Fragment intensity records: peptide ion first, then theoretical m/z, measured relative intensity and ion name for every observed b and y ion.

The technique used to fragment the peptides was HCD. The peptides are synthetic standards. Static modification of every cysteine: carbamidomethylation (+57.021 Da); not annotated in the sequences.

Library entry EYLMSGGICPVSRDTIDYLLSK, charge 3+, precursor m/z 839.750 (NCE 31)
[
(147.113 222) y1
(234.145 223) y2
(293.113 684) b2
(347.229 160) y3
(406.197 297) b3
(460.313 81) y4
(623.376 125) y5
(738.403 86) y6
(753.912 101) y13 2+
(833.927 162) y14 2+
(890.469 63) y15 2+
(918.980 165) y16 2+
(947.491 673) y17 2+
(991.007 1000) y18 2+
(1056.527 667) y19 2+
(1113.069 151) y20 2+
]

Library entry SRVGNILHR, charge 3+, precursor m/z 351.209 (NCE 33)
[
(122.574 17) b2 2+
(156.593 49) y2 2+
(175.119 835) y1
(213.135 41) y3 2+
(244.140 123) b2
(312.178 594) y2
(343.209 44) b3
(400.230 176) b4
(425.262 470) y3
(514.273 1000) b5
(538.346 64) y4
(627.357 124) b6
]

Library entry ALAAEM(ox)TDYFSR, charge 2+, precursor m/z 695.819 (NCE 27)
[
(175.119 83) y1
(185.128 1000) b2
(256.166 908) b3
(262.151 252) y2
(327.203 230) b4
(394.682 4) y6 2+
(409.219 298) y3
(456.245 100) b5
(468.200 131) y7 2+
(532.721 217) y8 2+
(568.240 254) y9 2+
(572.283 354) y4
(603.281 60) b6
(603.758 599) y10 2+
(660.300 122) y11 2+
(687.310 389) y5
(704.328 21) b7
(788.357 583) y6
(819.355 31) b8
(935.393 585) y7
(982.419 45) b9
(1064.435 670) y8
(1129.487 10) b10
(1135.472 603) y9
(1206.510 540) y10
(1216.519 9) b11
(1319.594 4) y11
]

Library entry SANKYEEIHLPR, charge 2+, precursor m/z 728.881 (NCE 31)
[
(159.076 148) b2
(175.119 104) y1
(272.172 605) y2
(273.119 112) b3
(385.256 268) y3
(401.214 121) b4
(522.315 328) y4
(528.777 23) y8 2+
(564.278 204) b5
(592.825 237) y9 2+
(635.399 255) y5
(641.825 45) b11 2+
(649.846 201) y10 2+
(685.365 74) y11 2+
(693.320 80) b6
(764.441 310) y6
(822.363 55) b7
(893.484 708) y7
(935.447 62) b8
(1056.547 1000) y8
(1072.506 84) b9
(1184.642 107) y9
(1185.590 179) b10
(1282.643 15) b11
(1298.685 37) y10
]

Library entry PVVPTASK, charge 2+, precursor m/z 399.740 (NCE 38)
[
(147.113 591) y1
(197.128 1000) b2
(234.145 245) y2
(296.197 91) b3
(305.182 256) y3
(406.230 164) y4
(494.297 49) b5
(503.282 889) y5
(602.351 356) y6
(701.419 110) y7
]

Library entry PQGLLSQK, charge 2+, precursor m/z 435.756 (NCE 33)
[
(147.113 609) y1
(226.119 562) b2
(275.171 141) y2
(283.140 240) b3
(362.203 566) y3
(396.224 319) b4
(475.287 281) y4
(509.308 117) b5
(588.372 83) y5
(596.340 67) b6
(645.393 1000) y6
(773.452 430) y7
]

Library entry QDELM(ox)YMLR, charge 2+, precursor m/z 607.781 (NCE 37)
[
(175.119 609) y1
(244.093 157) b2
(288.203 327) y2
(365.175 10) y5 2+
(373.135 118) b3
(419.243 421) y3
(421.717 16) y6 2+
(582.307 1000) y4
(729.342 307) y5
(842.426 84) y6
(971.469 54) y7
(1086.496 30) y8
]

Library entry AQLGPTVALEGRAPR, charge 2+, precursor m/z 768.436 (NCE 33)
[
(175.119 257) y1
(200.103 1000) b2
(272.172 235) y2
(313.187 159) b3
(343.209 213) y3
(370.208 96) b4
(399.733 21) y7 2+
(435.251 50) y8 2+
(484.785 37) y9 2+
(556.331 448) y5
(568.309 34) b6
(583.836 412) y11 2+
(612.346 648) y12 2+
(667.377 81) b7
(668.888 753) y13 2+
(685.374 79) y6
(732.918 126) y14 2+
(738.414 142) b8
(798.458 80) y7
(851.499 40) b9
(869.495 178) y8
(968.564 50) y9
(980.541 28) b10
(1069.611 25) y10
(1166.664 167) y11
(1193.664 88) b12
(1223.686 172) y12
(1264.701 75) b13
(1336.770 104) y13
(1361.754 46) b14
]

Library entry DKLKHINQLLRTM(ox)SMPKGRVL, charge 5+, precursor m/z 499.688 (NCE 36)
[
(132.102 542) y1
(244.129 261) b2
(311.687 47) b5 2+
(335.224 488) y6 2+
(357.213 147) b3
(368.229 101) b6 2+
(425.251 50) b7 2+
(431.237 54) y11 3+
(444.293 802) y4
(468.932 60) y12 3+
(485.308 116) b4
(489.280 101) b8 2+
(506.627 123) y13 3+
(536.640 154) b13 3+
(545.822 98) b9 2+
(549.313 119) y14 3+
(565.651 140) b14 3+
(572.388 343) y5
(587.327 276) y15 3+
(625.022 151) y16 3+
(669.441 1000) y6
(670.708 406) y17 3+
(703.387 69) b18 3+
(759.436 139) y13 2+
(849.494 86) b7
(880.487 129) y15 2+
]

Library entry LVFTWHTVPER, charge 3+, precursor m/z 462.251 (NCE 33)
[
(175.119 247) y1
(213.160 267) b2
(304.162 18) y2
(360.228 6) b3
(369.698 598) y6 2+
(401.214 455) y3
(462.738 275) y7 2+
(500.283 294) y4
(513.262 214) y8 2+
(586.796 564) y9 2+
(601.330 1000) y5
(636.330 103) y10 2+
(738.389 639) y6
(924.469 205) y7
(1025.516 72) y8
(1172.585 9) y9
]

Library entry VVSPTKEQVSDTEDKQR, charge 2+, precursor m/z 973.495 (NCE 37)
[
(175.119 219) y1
(199.144 225) b2
(286.176 79) b3
(303.178 163) y2
(431.272 979) y3
(546.299 210) y4
(731.860 249) y12 2+
(776.390 665) y6
(830.910 380) y14 2+
(874.427 292) y15 2+
(891.417 204) y7
(978.449 1000) y8
(1077.517 558) y9
(1205.576 574) y10
(1334.618 848) y11
(1462.713 276) y12
(1563.761 161) y13
(1660.814 146) y14
]

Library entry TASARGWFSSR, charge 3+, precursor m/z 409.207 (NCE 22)
[
(173.092 111) b2
(175.095 1) y3 2+
(175.119 4) y1
(244.135 1) b5 2+
(248.629 5) y4 2+
(260.124 2) b3
(262.151 3) y2
(272.646 1) b6 2+
(349.183 24) y3
(365.685 2) b7 2+
(439.219 2) b8 2+
(448.230 5) y7 2+
(483.749 42) y8 2+
(496.251 18) y4
(527.265 1000) y9 2+
(562.783 212) y10 2+
(739.352 4) y6
]

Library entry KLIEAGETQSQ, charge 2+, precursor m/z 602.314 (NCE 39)
[
(147.076 1000) y1
(234.108 927) y2
(242.186 99) b2
(355.270 249) b3
(362.167 24) y3
(421.735 22) b8 2+
(463.215 19) y4
(484.313 117) b4
(529.280 12) b10 2+
(555.350 154) b5
(612.372 113) b6
(649.279 6) y6
(720.316 7) y7
(741.414 242) b7
(842.462 102) b8
(970.520 63) b9
(1057.552 18) b10
]